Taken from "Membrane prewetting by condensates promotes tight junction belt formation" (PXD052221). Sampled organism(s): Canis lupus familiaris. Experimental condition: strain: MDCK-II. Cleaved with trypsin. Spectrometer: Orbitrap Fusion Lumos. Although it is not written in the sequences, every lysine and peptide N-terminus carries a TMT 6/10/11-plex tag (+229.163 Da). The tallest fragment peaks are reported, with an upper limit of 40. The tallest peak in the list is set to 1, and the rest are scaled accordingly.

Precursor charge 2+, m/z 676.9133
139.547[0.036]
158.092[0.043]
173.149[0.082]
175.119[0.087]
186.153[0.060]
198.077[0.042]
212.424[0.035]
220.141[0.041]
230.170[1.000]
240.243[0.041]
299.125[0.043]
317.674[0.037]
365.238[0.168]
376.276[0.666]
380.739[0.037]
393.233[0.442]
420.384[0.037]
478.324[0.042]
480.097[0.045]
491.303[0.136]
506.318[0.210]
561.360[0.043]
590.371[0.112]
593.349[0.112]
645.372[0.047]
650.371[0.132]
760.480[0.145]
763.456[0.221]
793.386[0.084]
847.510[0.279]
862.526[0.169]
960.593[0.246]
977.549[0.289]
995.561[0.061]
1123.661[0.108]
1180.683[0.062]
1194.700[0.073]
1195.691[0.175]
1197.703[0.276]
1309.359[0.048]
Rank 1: YLSGLVDK
How sure: 0.99
Modifications: only the fixed ones
Elemental formula: C57[13C]8H107N11[15N]2O17
Monoisotopic mass: 1351.8117 Da
Explained intensity: 73%
Backbone bonds with an ion: 7 of 7
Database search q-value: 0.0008
Protein match: Phosphatidylinositol 4-kinase alpha (PI4KA, A0A8C0PHD8)
Taxon: Canis lupus
Order not shown by the fragments: none
Fragment assignments:
139.547[0.036] "unknown"
158.092[0.043] "unknown"
173.149[0.082] "unknown"
175.119[0.087] "unknown"
186.153[0.060] "unknown"
198.077[0.042] "unknown"
212.424[0.035] "unknown"
220.141[0.041] "unknown"
230.170[1.000] "whole tag"
240.243[0.041] "unknown"
299.125[0.043] "unknown"
317.674[0.037] "unknown"
365.238[0.168] "a1"
376.276[0.666] "y1"
380.739[0.037] "y5 2+"
393.233[0.442] "b1"
420.384[0.037] "unknown"
478.324[0.042] "a2"
480.097[0.045] "unknown"
491.303[0.136] "y2"
506.318[0.210] "b2"
561.360[0.043] "unknown"
590.371[0.112] "y3"
593.349[0.112] "b3"
645.372[0.047] "unknown"
650.371[0.132] "b4"
760.480[0.145] "y5"
763.456[0.221] "b5"
793.386[0.084] "unknown"
847.510[0.279] "y6"
862.526[0.169] "b6"
960.593[0.246] "y7"
977.549[0.289] "b7"
995.561[0.061] "unknown"
1123.661[0.108] "unknown"
1180.683[0.062] "unknown"
1194.700[0.073] "unknown"
1195.691[0.175] "unknown"
1197.703[0.276] "unknown"
1309.359[0.048] "unknown"